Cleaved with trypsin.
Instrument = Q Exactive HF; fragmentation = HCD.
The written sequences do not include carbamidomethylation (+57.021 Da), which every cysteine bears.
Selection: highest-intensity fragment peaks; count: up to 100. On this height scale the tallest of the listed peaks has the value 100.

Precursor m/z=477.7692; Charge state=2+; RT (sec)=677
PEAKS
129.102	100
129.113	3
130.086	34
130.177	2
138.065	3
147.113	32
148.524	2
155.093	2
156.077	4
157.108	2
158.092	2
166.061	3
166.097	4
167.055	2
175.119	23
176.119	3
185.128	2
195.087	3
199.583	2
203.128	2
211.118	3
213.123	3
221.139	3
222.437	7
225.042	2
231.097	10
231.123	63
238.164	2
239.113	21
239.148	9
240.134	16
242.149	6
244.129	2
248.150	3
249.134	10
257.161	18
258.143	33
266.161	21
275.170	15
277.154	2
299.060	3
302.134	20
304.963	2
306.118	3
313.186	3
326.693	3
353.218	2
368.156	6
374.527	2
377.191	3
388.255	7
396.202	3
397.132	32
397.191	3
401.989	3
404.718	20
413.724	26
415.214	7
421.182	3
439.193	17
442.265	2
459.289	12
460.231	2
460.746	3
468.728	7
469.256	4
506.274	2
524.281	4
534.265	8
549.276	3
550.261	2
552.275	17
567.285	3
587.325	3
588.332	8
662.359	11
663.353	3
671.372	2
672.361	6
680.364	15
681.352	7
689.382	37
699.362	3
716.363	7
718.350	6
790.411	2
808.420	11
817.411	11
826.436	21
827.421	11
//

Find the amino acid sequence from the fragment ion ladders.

The precursor at m/z 477.7692, charge 2+, has a neutral mass of 953.524 Da.

y-ion series, C-terminus onward, starting at 19.018 (water plus a proton):
y1 147.113: +128.095 = K
y2 275.170: +128.057 = Q
y3 388.255: +113.085 = L/I
y4 459.289: +71.034 = A
y5 588.332: +129.043 = E
y6 689.382: +101.050 = T
y7 826.436: +137.054 = H
Delta mass, final y ion to intact peptide (MH+): 128.10 = K

Starting from a proton (1.007), the b series reads from the N-terminus:
b2 266.161: +265.154 = a gap consistent with H + K
b(n) 567.285: +301.124 = a gap consistent with D + W
b(n) 680.364: +113.079 = L/I
b(n) 808.420: +128.056 = Q
Whole peptide (MH+, less water) minus the last b ion: 128.10 = K

KHTEALQK is the matched peptide, and its calculated mass is 953.529 Da. Telling L from I takes more than these masses.

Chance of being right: 99%
Fragment ions: 129.102 y1-H2O, 130.086 y1-NH3, 147.113 y1, 238.164 a2, 248.150 b2-H2O, 249.134 b2-NH3, 257.161 y2-H2O, 258.143 y2-NH3, 266.161 b2, 275.170 y2, 302.134 internal TEA, 313.186 internal ALQ, 368.156 internal HTE, 388.255 y3, 396.202 b7-NH3^2+, 404.718 b7^2+, 413.724 y7^2+, 415.214 internal TEAL, 439.193 internal HTEA, 442.265 y4-NH3, 459.289 y4, 469.256 prec-NH3^2+, 549.276 b5-H2O, 550.261 b5-NH3, 567.285 b5, 588.332 y5, 662.359 b6-H2O, 663.353 b6-NH3, 671.372 y6-H2O, 672.361 y6-NH3, 680.364 b6, 689.382 y6, 790.411 b7-H2O, 808.420 b7, 826.436 y7